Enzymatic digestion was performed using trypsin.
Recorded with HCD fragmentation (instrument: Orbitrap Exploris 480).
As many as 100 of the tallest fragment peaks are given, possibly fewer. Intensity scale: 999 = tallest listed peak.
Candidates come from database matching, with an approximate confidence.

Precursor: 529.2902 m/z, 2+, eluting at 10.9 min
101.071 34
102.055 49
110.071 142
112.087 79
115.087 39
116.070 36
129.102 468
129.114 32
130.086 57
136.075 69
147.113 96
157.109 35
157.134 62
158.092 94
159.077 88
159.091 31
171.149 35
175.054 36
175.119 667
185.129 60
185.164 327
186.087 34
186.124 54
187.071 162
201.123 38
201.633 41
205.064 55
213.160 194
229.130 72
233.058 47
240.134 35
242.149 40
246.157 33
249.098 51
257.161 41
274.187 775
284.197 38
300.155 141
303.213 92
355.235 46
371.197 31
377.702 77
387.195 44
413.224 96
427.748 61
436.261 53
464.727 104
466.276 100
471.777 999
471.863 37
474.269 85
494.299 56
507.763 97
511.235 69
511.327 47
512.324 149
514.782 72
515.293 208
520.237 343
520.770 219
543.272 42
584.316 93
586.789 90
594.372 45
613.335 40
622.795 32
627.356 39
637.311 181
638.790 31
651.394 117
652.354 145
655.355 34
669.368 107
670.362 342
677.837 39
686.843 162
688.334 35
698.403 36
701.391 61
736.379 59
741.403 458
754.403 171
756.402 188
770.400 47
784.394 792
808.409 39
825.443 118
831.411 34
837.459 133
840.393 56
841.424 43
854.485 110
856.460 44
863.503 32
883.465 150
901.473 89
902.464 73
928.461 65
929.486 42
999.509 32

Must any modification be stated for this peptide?
None to report.

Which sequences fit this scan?
DALAGRAEVR
Match confidence: very high, 99%
Next best: none found

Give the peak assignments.
102.055 is Imm-E, 112.087 is Imm-R-NH3, 129.114 is Imm-R, 157.109 is y1-H2O, 157.134 is internal AL-CO, 158.092 is y1-NH3, 159.077 is a2, 175.119 is y1, 185.129 is internal AL, 187.071 is b2, 242.149 is internal LAG, 257.161 is y2-NH3, 274.187 is y2, 300.155 is b3, 371.197 is b4, 427.748 is y8-NH3²⁺, 436.261 is y8²⁺, 471.777 is y9²⁺, 474.269 is y4, 520.770 is parent-NH3²⁺, 584.316 is b6, 613.335 is y5-NH3, 627.356 is a7, 655.355 is b7, 670.362 is y6-NH3, 741.403 is y7-NH3, 756.402 is a8, 784.394 is b8, 854.485 is y8-NH3, 883.465 is b9

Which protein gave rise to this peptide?
Monogalactosyldiacylglycerol synthase (Amuc_0973, B2UQS0), residues 29 to 38.

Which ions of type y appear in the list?
y1, y2, y4, y8 and y9.